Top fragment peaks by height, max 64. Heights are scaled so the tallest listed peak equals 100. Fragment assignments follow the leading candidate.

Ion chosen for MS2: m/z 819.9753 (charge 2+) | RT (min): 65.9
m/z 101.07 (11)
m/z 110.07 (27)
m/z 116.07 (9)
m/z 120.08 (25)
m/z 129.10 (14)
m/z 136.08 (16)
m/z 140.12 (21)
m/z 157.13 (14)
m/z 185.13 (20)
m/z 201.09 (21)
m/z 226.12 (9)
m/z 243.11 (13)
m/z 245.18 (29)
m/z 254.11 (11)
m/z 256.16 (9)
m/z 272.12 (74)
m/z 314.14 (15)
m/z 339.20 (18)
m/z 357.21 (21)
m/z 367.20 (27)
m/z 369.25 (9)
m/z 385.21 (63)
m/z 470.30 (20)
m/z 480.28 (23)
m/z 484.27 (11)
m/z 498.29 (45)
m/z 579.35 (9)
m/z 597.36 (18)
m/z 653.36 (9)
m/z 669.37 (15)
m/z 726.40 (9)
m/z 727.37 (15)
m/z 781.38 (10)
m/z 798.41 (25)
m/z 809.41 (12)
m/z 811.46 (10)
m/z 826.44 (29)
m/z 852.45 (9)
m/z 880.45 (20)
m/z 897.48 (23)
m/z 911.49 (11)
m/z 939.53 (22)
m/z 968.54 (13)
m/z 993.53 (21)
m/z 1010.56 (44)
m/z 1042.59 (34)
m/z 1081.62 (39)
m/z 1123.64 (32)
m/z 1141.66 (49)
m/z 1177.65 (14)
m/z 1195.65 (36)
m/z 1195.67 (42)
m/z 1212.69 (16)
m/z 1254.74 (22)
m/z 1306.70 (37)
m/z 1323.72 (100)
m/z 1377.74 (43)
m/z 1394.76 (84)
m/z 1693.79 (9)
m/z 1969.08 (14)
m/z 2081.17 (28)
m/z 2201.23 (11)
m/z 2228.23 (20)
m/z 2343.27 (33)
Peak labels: y2 +LL (245.18); y9 (1042.59); y10 +V (1141.66); y11 +L (1254.74); b2 +EA (201.09); b3 +A (272.12); b4 +L (385.21); b5 +L (498.29); b6 +V (597.36); b7 +E (726.40); b9 +KN (968.54); b10 +L (1081.62); b11 +N (1195.67); b12 +Q (1323.72); b13 +A (1394.76); y10-H2O (1123.64); b3-H2O (254.11); b4-H2O (367.20); b5-H2O (480.28); b6-H2O (579.35); b11-H2O (1177.65); b12-NH3 (1306.70); b12-H2O^2+ (653.36); b13-NH3 (1377.74); a4 (357.21); a5 (470.30); prec-NH3^2+ (811.46); int AL-CO (157.13); int AL (185.13); int NQ (243.11); int AAL (256.16); int NQA (314.14); int AALL (369.25); imm. Q (101.07)
Putative peptide: EAALLVEKNLNQALL
Reliability: 0.99
Could also be: nothing close
Modifications: none; Molecular formula: C73H127N19O23; Precursor error: +0.5 ppm; Cleavages seen: 11 of 14; Observed mass: 1637.936 Da

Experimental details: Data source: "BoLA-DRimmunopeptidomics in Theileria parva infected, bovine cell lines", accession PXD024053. The sample material stems from Bos taurus. No digest: the peptides were measured without adding a protease.